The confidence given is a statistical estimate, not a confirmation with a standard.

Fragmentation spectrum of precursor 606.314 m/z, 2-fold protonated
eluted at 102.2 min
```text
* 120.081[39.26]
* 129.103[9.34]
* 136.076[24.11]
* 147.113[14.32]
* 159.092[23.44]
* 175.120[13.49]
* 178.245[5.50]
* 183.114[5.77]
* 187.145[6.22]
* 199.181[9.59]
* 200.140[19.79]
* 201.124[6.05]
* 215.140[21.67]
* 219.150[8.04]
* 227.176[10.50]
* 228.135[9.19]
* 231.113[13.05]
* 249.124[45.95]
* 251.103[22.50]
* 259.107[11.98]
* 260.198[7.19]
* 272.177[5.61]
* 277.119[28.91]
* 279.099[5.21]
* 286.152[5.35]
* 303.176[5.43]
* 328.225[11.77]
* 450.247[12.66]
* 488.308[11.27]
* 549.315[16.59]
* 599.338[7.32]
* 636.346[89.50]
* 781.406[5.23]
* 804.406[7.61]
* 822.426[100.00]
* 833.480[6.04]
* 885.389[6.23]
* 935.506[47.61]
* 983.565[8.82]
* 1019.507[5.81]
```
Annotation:
y1: 175.120
y2: 303.176
y3: 450.247
y4: 549.315
y5: 636.346
y6: 822.426
y7: 935.506
b2: 277.119
y2-17: 286.152
y6-18: 804.406
b2-18: 259.107
b8-18: 1019.507
a2: 249.124
imm F: 120.081
imm W: 159.092
Peptide: EFLWSVFQR
Match probability: 0.99
Chemical formula: C59H82N14O14
Calculated mass: 1210.6135 Da
Share of listed intensity explained: 64%
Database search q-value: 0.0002
Source protein: EF-hand domain-containing protein (g.33673, A0A1B6F164)
Location: 5-13

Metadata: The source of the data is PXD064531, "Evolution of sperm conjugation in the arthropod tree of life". The sample: organism: Cuerna striata; material: spermatostyles (pooled from several males); extract: SDS-PAGE gel slice, in-gel tryptic digest; fraction: gel slice 4. Proteolysis: trypsin. Instrument used: Orbitrap Fusion Lumos.